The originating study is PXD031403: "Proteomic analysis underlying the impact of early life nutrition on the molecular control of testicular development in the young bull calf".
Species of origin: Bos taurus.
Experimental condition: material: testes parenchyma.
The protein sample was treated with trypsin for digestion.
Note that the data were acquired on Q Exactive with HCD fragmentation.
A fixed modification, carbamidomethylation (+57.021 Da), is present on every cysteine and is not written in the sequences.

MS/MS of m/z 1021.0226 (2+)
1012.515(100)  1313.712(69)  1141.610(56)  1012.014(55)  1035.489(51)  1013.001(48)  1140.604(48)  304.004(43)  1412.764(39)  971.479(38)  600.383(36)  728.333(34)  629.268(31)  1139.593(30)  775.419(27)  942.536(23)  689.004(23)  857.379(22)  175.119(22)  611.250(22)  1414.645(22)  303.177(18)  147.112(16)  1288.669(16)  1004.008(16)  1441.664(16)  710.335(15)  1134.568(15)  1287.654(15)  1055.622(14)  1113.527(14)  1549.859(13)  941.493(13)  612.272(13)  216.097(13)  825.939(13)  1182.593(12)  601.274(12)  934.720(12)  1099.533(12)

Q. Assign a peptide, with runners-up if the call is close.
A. {"EFNTHVEELNLDALIQR": 0.99}

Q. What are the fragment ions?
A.
1012.515: precursor-NH3^2+
1313.712: y11
1012.014: precursor-H2O^2+
1412.764: y12
600.383: y5
728.333: b6
629.268: b5
775.419: y13^2+
942.536: y8
857.379: b7
175.119: y1
611.250: b5-H2O
303.177: y2
1441.664: b12
710.335: b6-H2O
1055.622: y9
216.097: int(NT)
825.939: y14^2+
601.274: a5

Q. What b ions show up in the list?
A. b5, b6, b7 and b12.